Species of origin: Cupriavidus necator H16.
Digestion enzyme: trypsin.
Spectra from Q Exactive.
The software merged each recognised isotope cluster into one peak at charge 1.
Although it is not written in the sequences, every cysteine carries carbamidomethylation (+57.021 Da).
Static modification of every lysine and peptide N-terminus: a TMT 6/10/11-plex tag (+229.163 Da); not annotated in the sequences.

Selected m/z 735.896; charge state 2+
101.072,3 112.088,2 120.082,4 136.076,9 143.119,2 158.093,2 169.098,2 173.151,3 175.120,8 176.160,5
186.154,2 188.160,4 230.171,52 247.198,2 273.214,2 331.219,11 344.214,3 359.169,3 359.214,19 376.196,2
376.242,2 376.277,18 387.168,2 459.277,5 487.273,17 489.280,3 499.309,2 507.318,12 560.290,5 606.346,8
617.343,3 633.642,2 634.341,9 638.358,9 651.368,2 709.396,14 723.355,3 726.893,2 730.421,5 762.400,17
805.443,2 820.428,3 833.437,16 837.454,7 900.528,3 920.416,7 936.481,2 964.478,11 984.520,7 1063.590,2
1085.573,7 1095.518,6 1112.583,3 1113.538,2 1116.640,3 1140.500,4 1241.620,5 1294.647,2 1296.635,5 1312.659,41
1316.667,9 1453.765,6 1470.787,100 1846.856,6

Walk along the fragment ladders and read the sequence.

Neutral precursor mass: 1469.777 Da, from m/z 735.896 at charge 2+.

y ladder (C-terminus first), start = water + proton (19.018):
y1 376.277: +357.259 = K(+229.16)
y2 507.318: +131.041 = M
y3 638.358: +131.040 = M
y4 709.396: +71.038 = A
y5 837.454: +128.058 = Q
y6 984.520: +147.066 = F
y7 1112.583: +128.063 = Q
Gap from the last y ion to MH+: 358.20 = E with the terminal +229.16

b ladder, read from the N-terminal end, beginning with a proton (1.007):
b1 359.214: +358.207 = E with the terminal +229.16
b2 487.273: +128.059 = Q
b3 634.341: +147.068 = F
b4 762.400: +128.059 = Q
b5 833.437: +71.037 = A
b6 964.478: +131.041 = M
b7 1095.518: +131.040 = M
Spacing between the final b ion and MH+ minus water: 357.26 = K(+229.16)

So the match is EQFQAMMK, and its mass works out to 1469.778 Da.

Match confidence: 99%
Annotation: immonium Q at 101.07 | immonium F at 120.08 | cleaved tag at 230.17 | a1 at 331.22 | b1 at 359.21 | y1 at 376.28 | a2 at 459.28 | b2 at 487.27 | y2 at 507.32 | a3 at 606.35 | b3 at 634.34 | y3 at 638.36 | y4 at 709.40 | precursor-H2O²⁺ at 726.89 | b4 at 762.40 | a5 at 805.44 | y5-NH3 at 820.43 | b5 at 833.44 | y5 at 837.45 | a6 at 936.48 | b6 at 964.48 | y6 at 984.52 | b7 at 1095.52 | y7 at 1112.58 | precursor at 1470.79